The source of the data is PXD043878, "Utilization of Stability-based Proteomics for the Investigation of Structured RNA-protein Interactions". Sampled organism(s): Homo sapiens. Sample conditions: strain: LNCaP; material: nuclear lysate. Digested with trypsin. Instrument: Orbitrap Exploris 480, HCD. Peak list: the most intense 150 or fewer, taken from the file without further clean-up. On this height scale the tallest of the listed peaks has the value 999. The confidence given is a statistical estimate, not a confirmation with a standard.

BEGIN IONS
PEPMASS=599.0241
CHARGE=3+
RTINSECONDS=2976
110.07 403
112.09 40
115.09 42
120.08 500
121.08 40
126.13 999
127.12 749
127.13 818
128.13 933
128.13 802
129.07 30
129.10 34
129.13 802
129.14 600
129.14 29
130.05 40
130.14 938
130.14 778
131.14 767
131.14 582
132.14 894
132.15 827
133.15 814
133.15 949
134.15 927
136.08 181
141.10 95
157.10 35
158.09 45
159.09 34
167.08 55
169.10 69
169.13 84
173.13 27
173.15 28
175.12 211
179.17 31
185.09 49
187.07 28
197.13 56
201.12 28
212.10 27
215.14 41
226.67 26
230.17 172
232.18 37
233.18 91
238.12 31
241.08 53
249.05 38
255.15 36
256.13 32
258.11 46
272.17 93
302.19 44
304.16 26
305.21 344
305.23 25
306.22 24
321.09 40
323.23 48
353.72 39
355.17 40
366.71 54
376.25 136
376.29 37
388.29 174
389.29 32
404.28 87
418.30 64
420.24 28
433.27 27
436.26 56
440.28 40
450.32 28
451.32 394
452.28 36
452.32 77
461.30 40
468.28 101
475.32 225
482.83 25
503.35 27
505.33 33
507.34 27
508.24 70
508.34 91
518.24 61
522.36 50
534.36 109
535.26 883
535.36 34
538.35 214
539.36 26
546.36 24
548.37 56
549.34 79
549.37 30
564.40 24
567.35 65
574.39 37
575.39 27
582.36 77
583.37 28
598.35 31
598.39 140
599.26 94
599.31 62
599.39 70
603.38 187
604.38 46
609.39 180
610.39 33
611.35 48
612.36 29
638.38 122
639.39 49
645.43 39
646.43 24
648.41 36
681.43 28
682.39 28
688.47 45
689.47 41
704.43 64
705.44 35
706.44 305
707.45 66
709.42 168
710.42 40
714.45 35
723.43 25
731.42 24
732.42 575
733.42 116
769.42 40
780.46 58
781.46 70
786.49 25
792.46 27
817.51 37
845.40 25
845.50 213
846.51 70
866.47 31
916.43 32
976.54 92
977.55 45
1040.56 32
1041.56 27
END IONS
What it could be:
  (tmtpro)-AVQEIMIPASK(tmtpro) (confidence 0.99)
Explained intensity: 70%; Bond coverage: 10 of 10; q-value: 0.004; Source protein: Far upstream element-binding protein 1 (FUBP1, Q96AE4); Protein's organism: Homo sapiens; Precursor neutral mass: 1794.050 Da; Cleavage: one end was not made by the enzyme
Assigned peaks: 126.13 (reporter) | 133.15 (reporter) | 130.14 (reporter) | 128.13 (reporter) | 134.15 (reporter) | 132.14 (reporter) | 132.15 (reporter) | 127.13 (reporter) | 133.15 (reporter) | 128.13 (reporter) | 129.13 (reporter) | 130.14 (reporter) | 131.14 (reporter) | 127.12 (reporter) | 129.14 (reporter) | 131.14 (reporter) | 732.42 (b4) | 451.32 (y1) | 305.21 (whole tag) | 706.44 (y4) | 475.32 (b2) | 538.35 (y2) | 845.50 (b5) | 603.38 (b3) | 609.39 (y3) | 376.25 (b1) | 733.42 (b4 isotope) | 976.54 (b6) | 452.32 (y1 isotope) | 846.51 (b5 isotope) | 707.45 (y4 isotope) | 704.43 (a4) | 604.38 (b3 isotope) | 977.55 (b6 isotope) | 353.72 (y4^2) | 817.51 (a5) | 705.44 (a4 isotope) | 610.39 (y3 isotope) | 256.13 (PAS internal) | 238.12 (PAS-H2O internal) | 129.14 (reporter) | 539.36 (y2 isotope) | 306.22 (whole tag isotope)